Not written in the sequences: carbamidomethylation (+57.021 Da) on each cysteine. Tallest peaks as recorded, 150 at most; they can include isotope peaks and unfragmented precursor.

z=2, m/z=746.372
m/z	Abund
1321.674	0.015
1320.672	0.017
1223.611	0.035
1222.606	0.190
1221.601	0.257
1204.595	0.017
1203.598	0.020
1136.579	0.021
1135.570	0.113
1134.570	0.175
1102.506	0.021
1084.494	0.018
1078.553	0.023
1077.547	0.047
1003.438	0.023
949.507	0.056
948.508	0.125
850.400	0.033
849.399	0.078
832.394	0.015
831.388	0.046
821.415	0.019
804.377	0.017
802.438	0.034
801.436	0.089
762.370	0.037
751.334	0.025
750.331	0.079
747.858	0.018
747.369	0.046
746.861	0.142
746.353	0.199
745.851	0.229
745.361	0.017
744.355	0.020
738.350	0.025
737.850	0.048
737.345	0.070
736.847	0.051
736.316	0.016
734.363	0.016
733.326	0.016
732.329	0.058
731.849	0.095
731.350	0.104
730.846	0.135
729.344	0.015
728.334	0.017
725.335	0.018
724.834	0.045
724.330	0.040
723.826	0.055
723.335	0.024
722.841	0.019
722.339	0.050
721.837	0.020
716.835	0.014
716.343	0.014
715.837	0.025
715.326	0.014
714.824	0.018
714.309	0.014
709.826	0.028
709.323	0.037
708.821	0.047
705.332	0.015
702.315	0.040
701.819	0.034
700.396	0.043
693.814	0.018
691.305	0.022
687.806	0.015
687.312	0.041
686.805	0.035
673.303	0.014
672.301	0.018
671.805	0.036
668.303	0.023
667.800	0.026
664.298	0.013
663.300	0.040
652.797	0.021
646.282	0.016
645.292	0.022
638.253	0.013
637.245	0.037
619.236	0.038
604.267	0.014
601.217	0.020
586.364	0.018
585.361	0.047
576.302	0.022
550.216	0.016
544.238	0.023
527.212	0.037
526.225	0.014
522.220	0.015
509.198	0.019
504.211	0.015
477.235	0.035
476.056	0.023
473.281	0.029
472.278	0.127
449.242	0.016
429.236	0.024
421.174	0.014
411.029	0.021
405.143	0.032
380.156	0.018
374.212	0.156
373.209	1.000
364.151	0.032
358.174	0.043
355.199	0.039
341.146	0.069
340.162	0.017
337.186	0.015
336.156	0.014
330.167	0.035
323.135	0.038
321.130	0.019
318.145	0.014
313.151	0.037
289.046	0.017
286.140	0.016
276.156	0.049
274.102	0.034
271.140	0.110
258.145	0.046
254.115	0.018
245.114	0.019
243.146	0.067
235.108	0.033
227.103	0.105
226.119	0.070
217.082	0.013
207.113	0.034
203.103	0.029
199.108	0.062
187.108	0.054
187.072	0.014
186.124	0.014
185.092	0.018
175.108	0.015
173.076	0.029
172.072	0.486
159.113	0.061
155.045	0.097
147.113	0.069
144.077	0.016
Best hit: GNVSGEFTDLVPEK (99%)
Modified residues: none
Calculated mass: 1490.7253 Da
Bond coverage: 11 of 13
Source protein: Activator of 90 kDa heat shock protein ATPase homolog 1 (AHSA1, O95433)
Residues: 255-268
Observed mass: 1490.729 Da
Order taken from the database: G1-N2, T8-D9
Assigned peaks:
147.113  y1 +K
276.156  y2 +E
373.209  y3 +P
472.278  y4 +V
585.361  y5 +L
801.436  y7 +TD
948.508  y8 +F
1077.547  y9 +E
1134.570  y10 +G
1221.601  y11 +S
1320.672  y12 +V
172.072  b2 +GN
271.140  b3 +V
358.174  b4 +S
544.238  b6 +GE
691.305  b7 +F
258.145  y2-H2O
355.199  y3-H2O
1203.598  y11-H2O
155.045  b2-NH3
254.115  b3-NH3
340.162  b4-H2O
341.146  b4-NH3
526.225  b6-H2O
527.212  b6-NH3
1003.438  b10-NH3
1102.506  b11-NH3
144.077  a2
243.146  a3
159.113  internal VS-CO
187.072  internal GE
187.108  internal VS
199.108  internal PE-CO
217.082  internal TD
227.103  internal PE
274.102  internal SGE
330.167  internal TDL
364.151  internal FTD
421.174  internal SGEF
429.236  internal TDLV
477.235  internal FTDL
173.076  b2 iso1
374.212  y3 iso1
473.281  y4 iso1
586.364  y5 iso1
802.438  y7 iso1
949.507  y8 iso1
1078.553  y9 iso1
1135.570  y10 iso1
1136.579  y10 iso2
1204.595  y11-H2O iso1
1222.606  y11 iso1
1223.611  y11 iso2
1321.674  y12 iso1

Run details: Sample source (organism): Homo sapiens. Recorded for this sample: material: cells; genotype: transient expression of FLAG-hAha1 Y223E and Y223F mutants; extract: anti-FLAG immunoprecipitate; mixed pull-downs: Aha1 Y223E vs Aha1 Y223F. Fragmented by HCD.